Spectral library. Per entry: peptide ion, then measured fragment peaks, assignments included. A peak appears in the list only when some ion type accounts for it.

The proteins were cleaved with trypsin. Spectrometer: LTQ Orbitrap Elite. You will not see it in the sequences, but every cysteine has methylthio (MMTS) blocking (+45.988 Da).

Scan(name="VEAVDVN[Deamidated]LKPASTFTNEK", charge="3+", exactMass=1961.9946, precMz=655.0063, MZ=[102.054, 120.080, 129.101, 147.112, 201.121, 229.118, 242.185, 276.154, 286.139, 300.155, 357.212, 371.227, 385.206, 390.197, 399.225, 443.212, 491.244, 497.744, 514.246, 561.793, 585.327, 613.319, 618.334, 675.848, 725.383, 739.364, 773.890, 782.896, 826.394, 832.431, 858.945, 867.949, 897.434, 923.464, 932.470, 976.473, 994.483, 1122.577, 1235.664, 1350.691], ab=[0.03, 0.06, 0.16, 0.03, 0.49, 0.55, 0.04, 0.04, 0.12, 0.27, 0.05, 0.04, 0.04, 0.03, 0.03, 0.04, 0.05, 0.12, 0.07, 0.10, 0.02, 0.05, 0.20, 0.28, 0.28, 0.03, 0.04, 0.40, 0.05, 0.26, 0.08, 1.00, 0.04, 0.11, 0.41, 0.04, 0.66, 0.12, 0.12, 0.12], assignment=["imm E", "imm F", "y1-H2O", "y1", "a2", "b2", "internal-LK", "y2", "internal-AVD", "b3", "internal-N[Deamidated]LK", "a4", "internal-AVDV", "y3", "b4", "internal-DVN[Deamidated]L", "y4", "y9++", "b5", "y10++", "a6", "b6", "y11++", "y12++", "y13++", "y6", "y14-H2O++", "y14++", "y7", "y15++", "y16-H2O++", "y16++", "y8", "y17-H2O++", "y17++", "y9-H2O", "y9", "y10", "y11", "y12"])
Match probability: 0.99

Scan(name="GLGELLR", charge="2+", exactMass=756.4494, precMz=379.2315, MZ=[175.119, 200.139, 228.134, 243.135, 271.176, 288.203, 357.177, 384.260, 401.287, 512.318, 530.329], ab=[0.12, 0.03, 0.16, 0.01, 0.03, 0.09, 0.03, 0.01, 0.18, 0.05, 1.00], assignment=["y1", "a3", "b3", "internal-EL", "y2-NH3", "y2", "b4", "y3-NH3", "y3", "y4-H2O", "y4"])
Match probability: 0.90

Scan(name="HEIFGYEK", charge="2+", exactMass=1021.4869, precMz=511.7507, MZ=[102.055, 110.071, 120.081, 130.084, 136.076, 147.113, 239.114, 258.144, 267.108, 276.156, 362.180, 380.192, 584.284, 643.309, 747.347, 756.393, 876.386, 885.435], ab=[0.12, 1.00, 0.21, 0.20, 0.25, 0.39, 0.24, 0.18, 0.48, 0.15, 0.06, 0.13, 0.14, 0.17, 0.15, 0.32, 0.10, 0.30], assignment=["imm E", "imm H", "imm F", "y1-NH3", "imm Y", "y1", "a2", "y2-H2O", "b2", "y2", "b3-H2O", "b3", "b5", "y5", "b6", "y6", "b7", "y7"])
Match probability: 0.99

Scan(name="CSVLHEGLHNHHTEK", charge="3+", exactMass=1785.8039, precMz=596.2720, MZ=[110.071, 122.009, 147.112, 209.041, 237.036, 251.150, 258.144, 267.108, 276.155, 318.093, 326.164, 336.104, 377.203, 383.184, 437.212, 451.715, 484.576, 514.262, 517.599, 536.766, 546.612, 586.245, 590.600, 592.284, 601.287, 651.320, 660.809, 669.817, 717.850, 726.359, 748.339, 756.333, 775.897, 810.893, 812.342, 819.406, 885.397, 902.420, 1072.527, 1201.568], ab=[0.17, 0.08, 0.11, 0.16, 0.22, 0.06, 0.06, 0.07, 0.07, 0.37, 0.05, 0.16, 0.12, 0.05, 0.04, 0.05, 0.20, 0.13, 0.21, 0.10, 0.24, 0.06, 0.59, 0.10, 0.20, 0.26, 0.24, 1.00, 0.23, 0.76, 0.05, 0.05, 0.15, 0.10, 0.06, 0.23, 0.12, 0.06, 0.10, 0.06], assignment=["imm H", "a1", "y1", "a2", "b2", "internal-LH", "y2-H2O", "internal-HE", "y2", "b3-H2O", "y5++", "b3", "y3", "y6++", "internal-LHEG", "y7++", "y12+++", "y4", "y13+++", "y9++", "y14+++", "b5", "precursor-NH3+++", "y10-H2O++", "y10++", "y5", "y11-H2O++", "y11++", "y12-NH3++", "y12++", "y6-NH3", "b13++", "y13++", "y14-NH3++", "b14-NH3++", "y14++", "b8", "y7", "y9", "y10"])
Match probability: 0.90